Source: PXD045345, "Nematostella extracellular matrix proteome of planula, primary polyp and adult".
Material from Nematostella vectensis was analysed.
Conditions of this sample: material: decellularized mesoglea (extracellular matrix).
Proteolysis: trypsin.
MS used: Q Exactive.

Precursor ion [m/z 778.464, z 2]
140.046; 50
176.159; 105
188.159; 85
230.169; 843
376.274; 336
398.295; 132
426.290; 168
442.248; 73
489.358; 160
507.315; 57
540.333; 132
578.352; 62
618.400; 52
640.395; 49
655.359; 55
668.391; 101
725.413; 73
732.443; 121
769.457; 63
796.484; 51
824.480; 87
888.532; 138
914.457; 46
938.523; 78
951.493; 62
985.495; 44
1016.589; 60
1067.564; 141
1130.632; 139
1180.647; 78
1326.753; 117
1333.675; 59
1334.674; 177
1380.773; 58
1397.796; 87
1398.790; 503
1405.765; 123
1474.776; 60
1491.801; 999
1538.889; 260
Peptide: (tmt)-PVNQGVNELK(tmt)
Est. probability: 99%
Alternatives: none found
Mods: a TMT 6/10/11-plex tag on the N-terminus and a TMT 6/10/11-plex tag on K10; Molecular formula: C63[13C]8H120N16[15N]2O20; Theoretical neutral mass: 1554.9135 Da; Cleavages seen: 8 of 9; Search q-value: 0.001; Measured neutral mass: 1554.913 Da; Order not shown by the fragments: P1-V2
Ions assigned:
m/z 230.169: cleaved tag
m/z 376.274: y1
m/z 398.295: a2
m/z 426.290: b2
m/z 489.358: y2
m/z 540.333: b3
m/z 618.400: y3
m/z 640.395: a4
m/z 668.391: b4
m/z 725.413: b5
m/z 732.443: y4
m/z 769.457: precursor-H2O(2+)
m/z 796.484: a6
m/z 824.480: b6
m/z 888.532: y6
m/z 938.523: b7
m/z 1016.589: y7
m/z 1067.564: b8
m/z 1130.632: y8
m/z 1180.647: b9